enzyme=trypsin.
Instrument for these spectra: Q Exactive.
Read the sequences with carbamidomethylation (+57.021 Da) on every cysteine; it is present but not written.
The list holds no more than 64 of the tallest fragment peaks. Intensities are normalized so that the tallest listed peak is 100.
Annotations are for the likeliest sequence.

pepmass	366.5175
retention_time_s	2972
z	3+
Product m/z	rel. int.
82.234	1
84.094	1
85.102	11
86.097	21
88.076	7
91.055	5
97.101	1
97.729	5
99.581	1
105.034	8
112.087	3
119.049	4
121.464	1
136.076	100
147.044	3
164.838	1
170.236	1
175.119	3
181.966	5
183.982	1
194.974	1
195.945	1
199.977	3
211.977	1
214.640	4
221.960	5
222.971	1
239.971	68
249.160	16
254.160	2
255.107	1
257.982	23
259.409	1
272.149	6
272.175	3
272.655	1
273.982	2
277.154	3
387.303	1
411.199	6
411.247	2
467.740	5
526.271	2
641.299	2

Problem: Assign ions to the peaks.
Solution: [(175.119, "y1 +R"), (214.640, "y3++ +RP"), (411.199, "y6++ +YDD"), (467.740, "y7++ +L"), (277.154, "b2 +YL"), (254.160, "y2-H2O"), (411.247, "y3-NH3"), (526.271, "y4-NH3"), (641.299, "y5-NH3"), (249.160, "a2"), (86.097, "imm L/I"), (112.087, "imm R-NH3"), (136.076, "imm Y")]

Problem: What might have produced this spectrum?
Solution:
- YLYDDRPR: confident

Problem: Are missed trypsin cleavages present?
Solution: None.

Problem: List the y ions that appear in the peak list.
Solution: y1, y3, y6 and y7.

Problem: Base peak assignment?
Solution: m/z 136.076, ion imm Y, the immonium ion of tyrosine.

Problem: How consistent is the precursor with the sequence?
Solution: Against the calculated m/z of 366.5173, the error is +0.5 ppm.